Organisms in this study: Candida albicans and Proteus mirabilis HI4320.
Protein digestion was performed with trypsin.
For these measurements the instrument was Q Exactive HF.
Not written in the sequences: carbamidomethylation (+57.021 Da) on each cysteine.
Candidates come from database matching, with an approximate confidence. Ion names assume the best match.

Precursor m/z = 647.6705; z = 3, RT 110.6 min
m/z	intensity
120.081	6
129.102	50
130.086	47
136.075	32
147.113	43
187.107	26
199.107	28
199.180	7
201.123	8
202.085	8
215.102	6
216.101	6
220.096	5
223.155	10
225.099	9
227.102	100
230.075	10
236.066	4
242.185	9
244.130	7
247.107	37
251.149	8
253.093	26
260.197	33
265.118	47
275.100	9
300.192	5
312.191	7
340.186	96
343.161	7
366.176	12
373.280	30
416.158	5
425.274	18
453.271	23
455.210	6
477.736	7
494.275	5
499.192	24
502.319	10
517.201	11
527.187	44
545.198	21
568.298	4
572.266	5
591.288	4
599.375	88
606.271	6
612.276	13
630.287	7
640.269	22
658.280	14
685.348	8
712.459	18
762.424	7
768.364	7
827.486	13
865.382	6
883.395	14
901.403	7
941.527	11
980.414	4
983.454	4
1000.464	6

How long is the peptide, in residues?
16 residues in total.

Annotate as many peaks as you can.
y1-H2O (129.10) | y1-NH3 (130.09) | imm. Y (136.08) | y1 (147.11) | DV-CO internal (187.11) | PE-CO internal (199.11) | DV internal (215.10) | HI-CO internal (223.16) | DH-CO internal (225.10) | PE internal (227.10) | ND internal (230.08) | y2-H2O (242.19) | KD internal (244.13) | HI internal (251.15) | DH internal (253.09) | y2 (260.20) | a2 (265.12) | b2-H2O (275.10) | y5^2 (300.19) | LPE internal (340.19) | NDL internal (343.16) | DHI internal (366.18) | y3 (373.28) | YDH internal (416.16) | LPEL internal (453.27) | DLPE internal (455.21) | y4 (502.32) | a4 (517.20) | b4-H2O (527.19) | b4 (545.20) | y5 (599.38) | b10-H2O^2 (606.27) | a5 (630.29) | b5-H2O (640.27) | b5 (658.28) | y6 (712.46) | b6-H2O (768.36) | y7 (827.49) | b7-H2O (883.40) | b7 (901.40) | y8 (941.53) | b8-NH3 (983.45) | b8 (1000.46)

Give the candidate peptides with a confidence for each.
EYDHIKDVNDLPELLK
ID confidence: 0.99
Runners-up: n/a

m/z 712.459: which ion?
m/z 712.459 is assigned as y6, that is, the last 6 residues (LPELLK), charge 1+.

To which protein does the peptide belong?
Inorganic pyrophosphatase (ppa, B4F297, Proteus mirabilis), residues 117 to 132.

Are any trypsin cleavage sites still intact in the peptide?
1 missed: after K6.

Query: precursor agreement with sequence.
Taking 647.6703 as the calculated m/z, the error equals +0.3 ppm.